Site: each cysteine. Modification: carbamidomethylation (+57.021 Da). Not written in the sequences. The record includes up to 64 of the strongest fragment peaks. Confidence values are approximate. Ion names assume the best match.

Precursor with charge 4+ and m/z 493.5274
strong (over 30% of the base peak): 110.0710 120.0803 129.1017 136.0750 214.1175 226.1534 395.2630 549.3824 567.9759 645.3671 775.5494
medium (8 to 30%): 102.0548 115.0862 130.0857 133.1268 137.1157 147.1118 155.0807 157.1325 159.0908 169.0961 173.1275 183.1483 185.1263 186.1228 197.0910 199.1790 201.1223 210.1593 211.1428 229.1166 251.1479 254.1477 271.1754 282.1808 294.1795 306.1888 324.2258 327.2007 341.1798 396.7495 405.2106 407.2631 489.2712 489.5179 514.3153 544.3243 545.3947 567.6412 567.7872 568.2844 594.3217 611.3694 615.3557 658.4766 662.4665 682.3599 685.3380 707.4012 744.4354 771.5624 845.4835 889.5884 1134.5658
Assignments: 129.1017: y1-H2O, 120.0803: imm(F), 645.3671: y5, 567.9759: y15³⁺ isotope, 110.0710: imm(H), 567.6412: y15³⁺, 744.4354: y6, 271.1754: b2, 147.1118: y1, 130.0857: y1-NH3, 845.4835: y7, 294.1795: y2, 567.7872: y10²⁺, 489.2712: prec-NH3⁴⁺, 254.1477: b2-NH3, 489.5179: prec-NH3⁴⁺ isotope, 594.3217: b5-NH3, 407.2631: y3, 544.3243: y4, 707.4012: b6-NH3, 341.1798: internal-PDK, 1134.5658: y10
Candidates, best first: {"(carb)-KVPDKLLDSSTVTHLFK": "secure, 99%"}
PTMs: carbamylation on the N-terminus
Chemical formula: C89H147N23O27
Intensity explained: 37%
Bond coverage: 9 of 16
From protein: Proteasome subunit alpha type-6 (PSMA6, P60900)
Species: Homo sapiens
Observed mass: 1970.080 Da
Stretches of unproven order: K1-V2, P3-L7, D8-S10

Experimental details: The biological source of the sample is Homo sapiens. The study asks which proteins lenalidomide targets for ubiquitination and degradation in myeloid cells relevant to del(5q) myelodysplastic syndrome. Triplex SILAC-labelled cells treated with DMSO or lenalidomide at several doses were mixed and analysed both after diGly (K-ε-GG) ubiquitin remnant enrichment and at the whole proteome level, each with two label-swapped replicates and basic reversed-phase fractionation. The sample: extract: whole proteome; method: triplex SILAC (light/medium/heavy), basic reversed-phase fractionation, Q Exactive; silac mix: light lenalidomide 1 uM, medium lenalidomide 10 uM, heavy DMSO; fraction: 21. Protease: trypsin. Which fragmentation method? HCD.